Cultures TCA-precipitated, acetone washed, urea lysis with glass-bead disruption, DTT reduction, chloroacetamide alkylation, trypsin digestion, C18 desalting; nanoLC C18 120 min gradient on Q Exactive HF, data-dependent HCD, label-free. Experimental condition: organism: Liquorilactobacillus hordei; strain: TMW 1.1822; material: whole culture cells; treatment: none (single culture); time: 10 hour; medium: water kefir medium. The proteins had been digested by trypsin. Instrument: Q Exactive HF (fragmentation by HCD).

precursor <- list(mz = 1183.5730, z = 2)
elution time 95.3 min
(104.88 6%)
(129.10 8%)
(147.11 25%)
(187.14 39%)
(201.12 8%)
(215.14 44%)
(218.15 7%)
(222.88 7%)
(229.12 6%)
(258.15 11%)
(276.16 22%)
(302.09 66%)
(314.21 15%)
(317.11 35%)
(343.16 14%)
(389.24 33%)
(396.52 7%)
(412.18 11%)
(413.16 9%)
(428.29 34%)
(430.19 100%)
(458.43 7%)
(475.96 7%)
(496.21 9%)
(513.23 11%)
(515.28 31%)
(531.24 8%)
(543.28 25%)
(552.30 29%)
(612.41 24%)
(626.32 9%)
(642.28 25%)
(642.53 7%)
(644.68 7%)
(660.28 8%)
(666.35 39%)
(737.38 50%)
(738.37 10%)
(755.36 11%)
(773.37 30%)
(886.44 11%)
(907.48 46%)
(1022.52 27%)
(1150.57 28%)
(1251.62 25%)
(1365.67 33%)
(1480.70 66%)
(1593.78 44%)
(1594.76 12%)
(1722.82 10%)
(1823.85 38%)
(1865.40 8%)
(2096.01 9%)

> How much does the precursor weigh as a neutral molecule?
2365.131 Da, calculated as (m/z − 1.00728) × 2.

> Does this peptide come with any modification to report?
No, none.

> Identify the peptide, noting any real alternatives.
ISNDITELDNTQDGLANYLEK (very high)

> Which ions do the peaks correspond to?
y1+	147.11
y2+	276.16
y3+	389.24
y4+	552.30
y5+	666.35
y6+	737.38
y8+	907.48
y9+	1022.52
y10+	1150.57
y11+	1251.62
y11++	626.32
y12+	1365.67
y13+	1480.70
y14+	1593.78
y15+	1722.82
y16+	1823.85
b2+	201.12
b4+	430.19
b5+	543.28
b7+	773.37
b8+	886.44
y1-H2O+	129.10
y2-H2O+	258.15
b4-H2O+	412.18
b4-NH3+	413.16
b7-H2O+	755.36
a5+	515.28
IT-CO internal	187.14
IT internal	215.14
DI internal	229.12
SND internal	317.11
NDI internal	343.16

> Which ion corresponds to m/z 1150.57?
mz=1150.57; ion=y10+; description=the last 10 residues (QDGLANYLEK), charge 1+

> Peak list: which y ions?
y1, y2, y3, y4, y5, y6, y8, y9, y10, y11, y12, y13, y14, y15 and y16.

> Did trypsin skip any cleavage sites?
No missed cleavages.

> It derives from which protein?
HAD family hydrolase (BSQ49_04750, A0A3Q8CCX1, Liquorilactobacillus hordei), residues 244 to 264.